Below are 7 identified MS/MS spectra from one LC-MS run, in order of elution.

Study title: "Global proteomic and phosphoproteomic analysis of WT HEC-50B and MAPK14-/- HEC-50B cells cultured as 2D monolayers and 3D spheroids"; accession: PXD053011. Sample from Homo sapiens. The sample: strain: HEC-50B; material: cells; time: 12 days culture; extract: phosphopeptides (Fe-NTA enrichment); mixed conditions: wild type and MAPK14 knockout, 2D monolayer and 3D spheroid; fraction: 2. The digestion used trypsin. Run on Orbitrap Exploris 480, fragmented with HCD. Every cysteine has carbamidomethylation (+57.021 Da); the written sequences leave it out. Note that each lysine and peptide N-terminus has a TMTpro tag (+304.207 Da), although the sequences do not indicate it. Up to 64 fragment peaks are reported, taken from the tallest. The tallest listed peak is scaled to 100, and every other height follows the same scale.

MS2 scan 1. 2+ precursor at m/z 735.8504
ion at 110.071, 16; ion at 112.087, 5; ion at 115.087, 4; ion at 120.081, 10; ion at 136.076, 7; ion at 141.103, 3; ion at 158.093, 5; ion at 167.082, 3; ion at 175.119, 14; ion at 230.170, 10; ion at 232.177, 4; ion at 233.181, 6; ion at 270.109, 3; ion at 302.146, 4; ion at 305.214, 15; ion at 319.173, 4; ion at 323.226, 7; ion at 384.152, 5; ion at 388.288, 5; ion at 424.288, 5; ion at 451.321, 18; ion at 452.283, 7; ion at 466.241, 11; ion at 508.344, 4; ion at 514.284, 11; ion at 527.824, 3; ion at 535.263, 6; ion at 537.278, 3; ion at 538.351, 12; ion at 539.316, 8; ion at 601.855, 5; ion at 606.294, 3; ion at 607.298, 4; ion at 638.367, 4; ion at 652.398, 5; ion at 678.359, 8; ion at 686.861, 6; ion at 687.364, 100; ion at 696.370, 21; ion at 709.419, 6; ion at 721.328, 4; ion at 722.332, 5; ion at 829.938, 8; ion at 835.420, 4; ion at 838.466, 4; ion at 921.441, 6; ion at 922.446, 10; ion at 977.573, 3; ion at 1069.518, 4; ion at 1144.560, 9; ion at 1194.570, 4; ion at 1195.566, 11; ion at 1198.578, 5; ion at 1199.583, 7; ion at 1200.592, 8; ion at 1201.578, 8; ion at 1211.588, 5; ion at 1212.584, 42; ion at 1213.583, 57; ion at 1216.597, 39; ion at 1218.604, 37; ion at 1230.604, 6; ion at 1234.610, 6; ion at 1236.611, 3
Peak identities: 175.119 = y1 +R; 319.173 = y3 +GS; 466.241 = y4 +F; 452.283 = b1 +F; 539.316 = b2 +S; 652.398 = b3 +L; 709.419 = b4 +G; 838.466 = b5 +E; 158.093 = y1-NH3; 302.146 = y3-NH3; 535.263 = y5-H3PO4; 721.328 = y7-H3PO4; 921.441 = y9-H3PO4; 424.288 = a1; 686.861 = parent-H3PO4(2+); 112.087 = imm. R-NH3; 120.081 = imm. F; 305.214 = whole tag
Sequence: FSLGES[Phospho]FGSR (almost certain)
Formula: C56[13C]7H97N14[15N]2O22P
Source protein: ADP-ribosylation factor GTPase-activating protein 2 (ARFGAP2, Q8N6H7)
Taxon: Homo sapiens
Observed mass: 1469.686 Da
Order not shown by the fragments: G8-S9

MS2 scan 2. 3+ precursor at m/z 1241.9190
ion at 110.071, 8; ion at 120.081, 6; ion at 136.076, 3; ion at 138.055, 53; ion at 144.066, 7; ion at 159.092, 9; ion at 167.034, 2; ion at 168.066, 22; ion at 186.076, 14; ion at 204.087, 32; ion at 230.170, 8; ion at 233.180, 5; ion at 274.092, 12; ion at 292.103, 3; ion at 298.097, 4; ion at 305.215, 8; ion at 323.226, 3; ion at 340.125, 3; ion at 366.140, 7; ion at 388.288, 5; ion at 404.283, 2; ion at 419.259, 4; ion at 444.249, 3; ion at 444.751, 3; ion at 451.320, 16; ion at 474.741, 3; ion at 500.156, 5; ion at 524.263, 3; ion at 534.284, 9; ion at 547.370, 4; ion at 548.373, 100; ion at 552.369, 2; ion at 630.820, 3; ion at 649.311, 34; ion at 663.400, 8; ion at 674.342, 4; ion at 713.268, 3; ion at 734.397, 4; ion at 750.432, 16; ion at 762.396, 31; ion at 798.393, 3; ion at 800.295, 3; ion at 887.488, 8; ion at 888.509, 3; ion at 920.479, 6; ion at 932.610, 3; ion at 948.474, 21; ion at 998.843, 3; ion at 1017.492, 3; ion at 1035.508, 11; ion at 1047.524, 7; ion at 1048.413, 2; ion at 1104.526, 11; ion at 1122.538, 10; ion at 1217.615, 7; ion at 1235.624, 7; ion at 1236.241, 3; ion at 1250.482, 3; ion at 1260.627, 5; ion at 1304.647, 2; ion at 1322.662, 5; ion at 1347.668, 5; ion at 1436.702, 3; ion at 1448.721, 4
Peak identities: 451.320 = y1 +K; 548.373 = y2 +P; 663.400 = y3 +D; 750.432 = y4 +S; 887.488 = y5 +H; 444.249 = y5(2+); 1047.524 = y6 +C; 524.263 = y6(2+); 1260.627 = y9 +GGV; 630.820 = y9(2+); 1347.668 = y10 +S; 674.342 = y10(2+); 1448.721 = y11 +T; 798.393 = y12(2+) +F; 419.259 = b1 +N; 534.284 = b2 +D; 649.311 = b3 +D; 762.396 = b4 +L; 948.474 = b5 +W; 1035.508 = b6 +S; 1122.538 = b7 +S; 1235.624 = b8 +L; 1322.662 = b9 +S; 1436.702 = b10 +N; 1017.492 = b6-H2O; 1104.526 = b7-H2O; 1217.615 = b8-H2O; 1304.647 = b9-H2O; 734.397 = a4; 920.479 = a5; 298.097 = int(CH); 340.125 = int(HSD); 500.156 = int(CHSD); 110.071 = imm. H; 120.081 = imm. F; 159.092 = imm. W; 305.215 = whole tag; 444.751 = y5(2+)+i
Sequence: NDDLWSSLSNSCLESDFTSGGVCHSDPK with an M+1 precursor (almost certain)
Formula: C144[13C]14H242N38[15N]4O57S2
Source protein: Endoplasmic reticulum aminopeptidase 2 (ERAP2, Q6P179)
Taxon: Homo sapiens
Observed mass: 3722.735 Da (M+1 peak)
Order not shown by the fragments: S11-D16, G20-V22

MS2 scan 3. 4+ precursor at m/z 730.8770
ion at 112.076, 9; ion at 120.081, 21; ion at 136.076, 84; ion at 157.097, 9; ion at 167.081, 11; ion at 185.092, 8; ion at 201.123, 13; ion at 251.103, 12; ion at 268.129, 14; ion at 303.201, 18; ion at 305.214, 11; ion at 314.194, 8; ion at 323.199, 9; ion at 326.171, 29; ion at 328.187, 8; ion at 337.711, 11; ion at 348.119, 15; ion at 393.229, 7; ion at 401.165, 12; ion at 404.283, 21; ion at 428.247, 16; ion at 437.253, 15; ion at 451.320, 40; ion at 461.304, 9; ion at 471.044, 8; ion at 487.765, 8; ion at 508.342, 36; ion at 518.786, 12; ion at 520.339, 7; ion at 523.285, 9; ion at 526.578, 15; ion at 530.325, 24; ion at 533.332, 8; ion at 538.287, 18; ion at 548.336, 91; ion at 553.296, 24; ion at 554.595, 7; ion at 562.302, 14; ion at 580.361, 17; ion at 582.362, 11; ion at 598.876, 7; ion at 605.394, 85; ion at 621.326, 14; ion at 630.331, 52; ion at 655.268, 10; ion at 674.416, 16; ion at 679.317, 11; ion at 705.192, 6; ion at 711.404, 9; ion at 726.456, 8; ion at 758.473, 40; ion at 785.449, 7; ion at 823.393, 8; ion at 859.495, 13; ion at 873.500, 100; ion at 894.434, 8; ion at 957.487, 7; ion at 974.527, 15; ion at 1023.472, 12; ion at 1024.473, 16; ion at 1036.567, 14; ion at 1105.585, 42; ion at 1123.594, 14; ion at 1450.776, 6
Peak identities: 451.320 = y1 +K; 508.342 = y2 +G; 605.394 = y3 +P; 303.201 = y3(2+); 679.317 = y10(2+); 404.283 = b1 +V; 461.304 = b2 +G; 548.336 = b3 +S; 758.473 = b5 +PL; 873.500 = b6 +D; 1036.567 = b7 +Y; 1123.594 = b8 +S; 1450.776 = b11 +LVD; 674.416 = y4-H3PO4; 337.711 = y4-H3PO4(2+); 859.495 = y6-H3PO4; 974.527 = y7-H3PO4; 487.765 = y7-H3PO4(2+); 538.287 = y8-H3PO4(2+); 630.331 = y10-H3PO4(2+); 530.325 = b3-H2O; 1105.585 = b8-H2O; 520.339 = a3; 157.097 = int(SP-CO); 167.081 = int(SP-H2O); 185.092 = int(SP); 201.123 = int(SL); 251.103 = int(YS); 326.171 = int(PLD); 328.187 = int(LVD); 401.165 = int(PSTN[Deamidated]); 136.076 = imm. Y; 305.214 = whole tag
Sequence: VGSPLDYSLVDLPSTN[Deamidated]GQS[Phospho]PGK (highly likely)
Formula: C113[13C]14H205N26[15N]4O45P
Source protein: Remodeling and spacing factor 1 (RSF1, Q96T23)
Taxon: Homo sapiens
Observed mass: 2919.479 Da
Order not shown by the fragments: P4-L5, L9-D11, P13-S19

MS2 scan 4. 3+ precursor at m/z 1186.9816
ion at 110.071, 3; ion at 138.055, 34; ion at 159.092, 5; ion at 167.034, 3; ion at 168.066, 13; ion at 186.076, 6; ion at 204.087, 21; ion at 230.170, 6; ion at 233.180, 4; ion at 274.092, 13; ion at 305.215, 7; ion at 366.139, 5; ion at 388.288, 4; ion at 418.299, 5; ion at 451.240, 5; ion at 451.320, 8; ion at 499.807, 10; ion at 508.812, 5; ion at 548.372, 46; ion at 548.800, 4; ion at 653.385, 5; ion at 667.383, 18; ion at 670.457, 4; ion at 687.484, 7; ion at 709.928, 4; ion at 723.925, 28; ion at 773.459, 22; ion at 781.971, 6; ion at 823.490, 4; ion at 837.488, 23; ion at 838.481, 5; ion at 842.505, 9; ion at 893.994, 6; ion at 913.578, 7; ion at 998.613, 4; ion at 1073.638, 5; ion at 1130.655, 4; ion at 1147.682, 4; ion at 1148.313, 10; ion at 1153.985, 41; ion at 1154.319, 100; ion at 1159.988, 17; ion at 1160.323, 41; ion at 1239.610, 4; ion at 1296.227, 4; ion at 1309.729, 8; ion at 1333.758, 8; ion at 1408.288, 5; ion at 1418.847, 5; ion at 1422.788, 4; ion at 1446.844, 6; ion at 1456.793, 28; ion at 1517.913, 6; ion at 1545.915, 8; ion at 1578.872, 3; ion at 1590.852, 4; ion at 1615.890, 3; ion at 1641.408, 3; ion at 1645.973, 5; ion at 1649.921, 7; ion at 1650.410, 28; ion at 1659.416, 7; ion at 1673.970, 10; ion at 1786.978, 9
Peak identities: 451.320 = y1 +K; 548.372 = y2 +P; 548.800 = y7(2+); 418.299 = b1 +L; 687.484 = b3 +IR; 913.578 = b5 +PE; 1147.682 = b7 +YA; 1333.758 = b8 +W; 667.383 = b8(2+); 1446.844 = b9 +I; 723.925 = b9(2+); 1545.915 = b10 +V; 773.459 = b10(2+); 1673.970 = b11 +Q; 837.488 = b11(2+); 1309.729 = b20(2+); 842.505 = y6-H3PO4; 998.613 = y7-H3PO4; 499.807 = y7-H3PO4(2+); 1590.852 = y13-H3PO4; 1786.978 = y15-H3PO4; 893.994 = y15-H3PO4(2+); 670.457 = b3-NH3; 1130.655 = b7-NH3; 1456.793 = b24-H3PO4(2+); 1418.847 = a9; 1517.913 = a10; 1645.973 = a11; 1153.985 = parent-H3PO4(3+); 159.092 = imm. W; 305.215 = whole tag; 1154.319 = parent-H3PO4(3+)+i
Sequence: LIRPEYAWIVQPVSGAVYDRPGAS[Phospho]PK with an M+1 precursor (almost certain)
Formula: C149[13C]14H256N37[15N]4O45P
Source protein: Nuclear pore complex protein Nup160 (NUP160, Q12769)
Taxon: Homo sapiens
Observed mass: 3557.923 Da (M+1 peak)
Order not shown by the fragments: I2-R3, P4-E5, Y6-A7, P12-D19, P21-S24

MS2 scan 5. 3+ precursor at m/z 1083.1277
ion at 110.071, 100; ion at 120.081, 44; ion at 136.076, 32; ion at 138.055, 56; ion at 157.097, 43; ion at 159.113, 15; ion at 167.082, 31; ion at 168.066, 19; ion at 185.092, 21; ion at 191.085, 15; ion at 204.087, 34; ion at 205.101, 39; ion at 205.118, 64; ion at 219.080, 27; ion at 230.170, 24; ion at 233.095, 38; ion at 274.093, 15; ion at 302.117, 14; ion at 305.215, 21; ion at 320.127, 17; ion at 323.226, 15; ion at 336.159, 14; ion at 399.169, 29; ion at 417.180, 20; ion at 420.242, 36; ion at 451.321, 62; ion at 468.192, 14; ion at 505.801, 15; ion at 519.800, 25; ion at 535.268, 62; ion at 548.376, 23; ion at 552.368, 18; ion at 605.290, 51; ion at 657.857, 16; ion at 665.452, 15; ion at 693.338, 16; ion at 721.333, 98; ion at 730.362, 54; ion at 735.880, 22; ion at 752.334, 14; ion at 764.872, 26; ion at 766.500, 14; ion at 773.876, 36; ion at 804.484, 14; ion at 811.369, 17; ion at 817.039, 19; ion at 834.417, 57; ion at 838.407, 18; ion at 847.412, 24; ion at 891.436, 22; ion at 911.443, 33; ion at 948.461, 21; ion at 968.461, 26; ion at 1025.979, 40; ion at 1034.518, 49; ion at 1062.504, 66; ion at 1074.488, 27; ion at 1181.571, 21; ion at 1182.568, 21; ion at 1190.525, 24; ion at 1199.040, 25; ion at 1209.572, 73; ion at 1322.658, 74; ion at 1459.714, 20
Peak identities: 205.118 = y2 +SV; 336.159 = y3 +M; 752.334 = y7; 420.242 = b1 +D; 535.268 = b2 +D; 721.333 = b4 +GE; 834.417 = b5 +L; 891.436 = b6 +G; 948.461 = b7 +G; 1062.504 = b8 +N; 1209.572 = b9 +F; 1322.658 = b10 +L; 1459.714 = b11 +H; 730.362 = b11(2+); 773.876 = b12(2+) +S; 847.412 = b13(2+) +F; 911.443 = b14(2+) +Q; 968.461 = b15(2+) +N; 1025.979 = b16(2+) +D; 764.872 = b12-H2O(2+); 838.407 = b13-H2O(2+); 1074.488 = b17-NH3(2+); 1199.040 = b19-H3PO4(2+); 693.338 = a4; 1181.571 = a9; 157.097 = int(PS-CO); 167.082 = int(PS-H2O); 185.092 = int(PS); 191.085 = int(SM-CO); 205.101 = int(MT-CO); 219.080 = int(SM); 233.095 = int(MT); 302.117 = int(SMT-H2O); 320.127 = int(SMT); 417.180 = int(PSMT); 110.071 = imm. H; 120.081 = imm. F; 136.076 = imm. Y; 305.215 = whole tag; 1182.568 = a9+i
Sequence: DDGELGGNFLHSFQNDNYS[Phospho]PSMTMSV with an M+1 precursor (highly likely) / DDGELGGNFLHSFQNDN[Deamidated]YS[Phospho]PSMTMSV (less likely)
Formula: C129[13C]7H202N33[15N]2O51PS2
Source protein: Single-stranded DNA-binding protein 3 (SSBP3, Q9BWW4)
Taxon: Homo sapiens
Observed mass: 3246.361 Da (M+1 peak)
Order not shown by the fragments: G3-E4, N17-S19, P20-T23, S25-V26

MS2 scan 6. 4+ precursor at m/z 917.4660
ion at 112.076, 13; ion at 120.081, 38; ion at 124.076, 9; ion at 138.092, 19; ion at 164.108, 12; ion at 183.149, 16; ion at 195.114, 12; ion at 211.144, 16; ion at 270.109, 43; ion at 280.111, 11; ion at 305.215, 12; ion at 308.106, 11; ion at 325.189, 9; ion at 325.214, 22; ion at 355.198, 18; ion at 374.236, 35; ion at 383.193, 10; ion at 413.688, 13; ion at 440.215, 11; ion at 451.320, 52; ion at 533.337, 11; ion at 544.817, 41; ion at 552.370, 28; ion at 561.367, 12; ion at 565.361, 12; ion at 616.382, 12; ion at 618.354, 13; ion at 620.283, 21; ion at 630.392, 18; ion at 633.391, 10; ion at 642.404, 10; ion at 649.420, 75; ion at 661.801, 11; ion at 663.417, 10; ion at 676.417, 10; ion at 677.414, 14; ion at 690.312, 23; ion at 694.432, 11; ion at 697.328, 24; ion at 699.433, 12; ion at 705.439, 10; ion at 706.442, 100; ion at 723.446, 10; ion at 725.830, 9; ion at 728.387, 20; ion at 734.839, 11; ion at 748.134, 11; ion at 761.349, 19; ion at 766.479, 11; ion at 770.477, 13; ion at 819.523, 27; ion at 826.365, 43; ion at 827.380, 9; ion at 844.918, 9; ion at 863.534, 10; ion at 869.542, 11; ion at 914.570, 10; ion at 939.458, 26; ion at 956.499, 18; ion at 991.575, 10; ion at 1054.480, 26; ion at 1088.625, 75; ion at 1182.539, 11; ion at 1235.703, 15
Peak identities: 451.320 = y1 +K; 552.370 = y2 +T; 649.420 = y3 +P; 325.214 = y3(2+); 706.442 = y4 +G; 819.523 = y5 +L; 991.575 = y7 +GD; 1088.625 = y8 +P; 544.817 = y8(2+); 1235.703 = y9 +F; 618.354 = y9(2+); 697.328 = b3 +S[Phospho]PQ; 826.365 = b4 +E; 939.458 = b5 +L; 1054.480 = b6 +D; 1182.539 = b7 +Q; 728.387 = b4-H3PO4; 956.499 = b6-H3PO4; 183.149 = int(PL-CO); 211.144 = int(PL); 270.109 = int(PGD); 280.111 = int(CF-CO); 308.106 = int(CF); 325.189 = int(NPL); 383.193 = int(PGDL); 440.215 = int(PGDLG); 120.081 = imm. F; 305.215 = whole tag
Sequence: S[Phospho]PQELDQGTGAALCFFNPLFPGDLGPTK with an M+1 precursor (highly likely)
Formula: C150[13C]14H252N35[15N]4O51PS
Source protein: Ras and Rab interactor 1 (RIN1, Q13671)
Taxon: Homo sapiens
Observed mass: 3665.835 Da (M+1 peak)
Order not shown by the fragments: S1-Q3, G8-L19, G22-D23

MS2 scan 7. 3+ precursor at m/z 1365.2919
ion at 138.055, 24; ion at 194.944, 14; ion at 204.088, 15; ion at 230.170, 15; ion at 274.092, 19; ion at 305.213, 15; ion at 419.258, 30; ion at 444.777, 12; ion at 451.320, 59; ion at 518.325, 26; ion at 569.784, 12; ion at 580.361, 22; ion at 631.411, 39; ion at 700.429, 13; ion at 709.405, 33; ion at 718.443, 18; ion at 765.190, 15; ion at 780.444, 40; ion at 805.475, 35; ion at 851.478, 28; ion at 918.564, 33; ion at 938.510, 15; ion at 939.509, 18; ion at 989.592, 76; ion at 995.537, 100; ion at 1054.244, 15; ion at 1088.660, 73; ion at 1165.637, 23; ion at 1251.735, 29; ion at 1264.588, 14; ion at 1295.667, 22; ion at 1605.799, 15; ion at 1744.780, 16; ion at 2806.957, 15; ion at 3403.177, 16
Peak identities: 451.320 = y1 +K; 580.361 = y2 +E; 709.405 = y3 +E; 780.444 = y4 +A; 851.478 = y5 +A; 938.510 = y6 +S; 995.537 = y7 +G; 1165.637 = y9 +AV; 419.258 = b1 +N; 518.325 = b2 +V; 631.411 = b3 +L; 718.443 = b4 +S; 805.475 = b5 +S; 918.564 = b6 +L; 989.592 = b7 +A; 1088.660 = b8 +V; 1251.735 = b9 +Y; 700.429 = b4-H2O; 305.213 = whole tag; 939.509 = y6+i
Sequence: NVLSSLAVYAEDS[Phospho]EPES[Phospho]DGEAGIEAVGSAAEEK with an M+2 precursor (highly likely)
Formula: C155[13C]14H271N37[15N]4O71P2
Source protein: SAP30-binding protein (SAP30BP, Q9UHR5)
Taxon: Homo sapiens
Observed mass: 4092.854 Da (M+2 peak)
Order not shown by the fragments: A10-E24, A25-V26